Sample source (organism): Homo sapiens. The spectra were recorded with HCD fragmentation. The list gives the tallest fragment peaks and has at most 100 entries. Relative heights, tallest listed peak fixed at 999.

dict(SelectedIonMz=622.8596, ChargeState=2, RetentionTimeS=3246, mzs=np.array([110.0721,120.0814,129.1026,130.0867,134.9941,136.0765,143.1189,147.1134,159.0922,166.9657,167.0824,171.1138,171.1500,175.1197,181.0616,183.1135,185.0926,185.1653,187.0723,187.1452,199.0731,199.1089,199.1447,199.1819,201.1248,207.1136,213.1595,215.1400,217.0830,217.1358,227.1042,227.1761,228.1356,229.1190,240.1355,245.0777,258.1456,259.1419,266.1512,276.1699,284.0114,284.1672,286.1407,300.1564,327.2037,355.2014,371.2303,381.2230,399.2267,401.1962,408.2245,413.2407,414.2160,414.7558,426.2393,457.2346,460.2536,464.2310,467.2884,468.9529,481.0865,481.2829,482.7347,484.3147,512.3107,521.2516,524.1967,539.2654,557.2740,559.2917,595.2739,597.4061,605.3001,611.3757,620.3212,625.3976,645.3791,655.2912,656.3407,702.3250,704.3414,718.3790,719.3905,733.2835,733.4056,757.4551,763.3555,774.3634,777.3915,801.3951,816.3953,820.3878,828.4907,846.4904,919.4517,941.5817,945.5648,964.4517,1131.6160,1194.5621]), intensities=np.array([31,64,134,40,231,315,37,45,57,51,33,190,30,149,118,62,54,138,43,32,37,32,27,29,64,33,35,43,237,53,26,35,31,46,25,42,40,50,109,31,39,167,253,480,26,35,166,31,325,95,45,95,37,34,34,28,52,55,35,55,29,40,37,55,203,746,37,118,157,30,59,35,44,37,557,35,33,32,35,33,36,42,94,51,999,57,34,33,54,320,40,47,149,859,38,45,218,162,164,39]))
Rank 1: IGEVILVGGMTR
Probability: 99%
Modified residues: none
Chemical formula: C54H97N15O16S
Explained intensity: 55%
From protein: Stress-70 protein, mitochondrial (HSPA9, P38646)
Taxon: Homo sapiens
Precursor neutral mass: 1243.705 Da
Order taken from the database: G9-M10
Identified fragments: 143.1189 a2, 171.1138 b2, 175.1197 y1, 185.1653 VI-CO internal, 187.0723 GE internal, 199.1819 IL-CO internal, 201.1248 EV-CO internal, 213.1595 VI internal, 227.1761 IL internal, 229.1190 EV internal, 259.1419 y2-NH3, 276.1699 y2, 286.1407 GEV internal, 300.1564 b3, 327.2037 LVGG internal, 371.2303 a4, 399.2267 b4, 464.2310 y4, 484.3147 a5, 512.3107 b5, 521.2516 y5, 620.3212 y6, 625.3976 b6, 733.4056 y7, 846.4904 y8, 945.5648 y9, 1131.6160 y11